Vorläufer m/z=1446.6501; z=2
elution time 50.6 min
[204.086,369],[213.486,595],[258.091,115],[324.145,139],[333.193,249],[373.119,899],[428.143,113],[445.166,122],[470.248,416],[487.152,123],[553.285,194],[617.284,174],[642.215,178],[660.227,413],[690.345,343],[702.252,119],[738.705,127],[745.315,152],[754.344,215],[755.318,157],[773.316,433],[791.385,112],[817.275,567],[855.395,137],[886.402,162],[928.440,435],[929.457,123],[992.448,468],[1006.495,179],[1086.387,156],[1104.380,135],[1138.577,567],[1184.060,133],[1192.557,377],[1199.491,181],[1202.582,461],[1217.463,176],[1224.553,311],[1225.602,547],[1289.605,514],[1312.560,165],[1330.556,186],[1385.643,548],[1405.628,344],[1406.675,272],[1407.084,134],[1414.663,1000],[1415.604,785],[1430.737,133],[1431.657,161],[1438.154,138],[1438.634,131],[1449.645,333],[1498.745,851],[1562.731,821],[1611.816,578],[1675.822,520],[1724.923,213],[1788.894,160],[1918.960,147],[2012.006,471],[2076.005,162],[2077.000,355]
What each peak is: y2 at 333.19, int(PC[+57.0215]D) at 373.12, b5-NH3 at 428.14, b5 at 445.17, y3 at 470.25, y4-CH4SO at 553.29, y4 at 617.28, int(PC[+57.0215]DGTE) at 660.23, y5-CH4SO at 690.35, b7 at 702.25, y5 at 754.34, b8 at 817.28, y6 at 855.40, y7 at 992.45, b11-H2O at 1086.39, b11 at 1104.38, y20-CH4SO 2+ at 1192.56, y9 at 1202.58, b12 at 1217.46, y20 2+ at 1224.55, y10 at 1289.61, b13-H2O at 1312.56, b13 at 1330.56, y11-CH4SO at 1385.64, y11 at 1449.65, y12 at 1562.73, y13-CH4SO at 1611.82, y13 at 1675.82, y14 at 1788.89, y17-CH4SO at 2012.01, y17 at 2076.01, y17 13C at 2077.00
Putative peptide: GGSENPC[+57.0215]DGTEIILC[+57.0215]SPIHTHM[+15.9949]HWK [99%]
Modified residues: carbamidomethylation on C7, carbamidomethylation on C15 and oxidation on M22
Mass error: +2.3 ppm
Explained intensity: 54%
Cleavages seen: 15 of 24
Source protein: Uncharacterized protein (DPMN_089093, A0A9D4KVR5)
Protein's organism: Dreissena polymorpha
Order not fixed by the main ion series: G1-N5, P6-C7, G9-E11, P17-I18, W24-K25

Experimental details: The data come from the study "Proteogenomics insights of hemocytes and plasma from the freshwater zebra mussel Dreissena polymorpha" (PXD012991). The sample under study is from Dreissena polymorpha. Proteogenomic study of zebra mussel hemolymph combining RNA-seq-derived protein databases with shotgun proteomics to discover immune proteins in hemocytes and plasma. Four hemolymph-derived protein samples were analysed. Protease for the digest: trypsin. Mass spectrometer used: Q Exactive.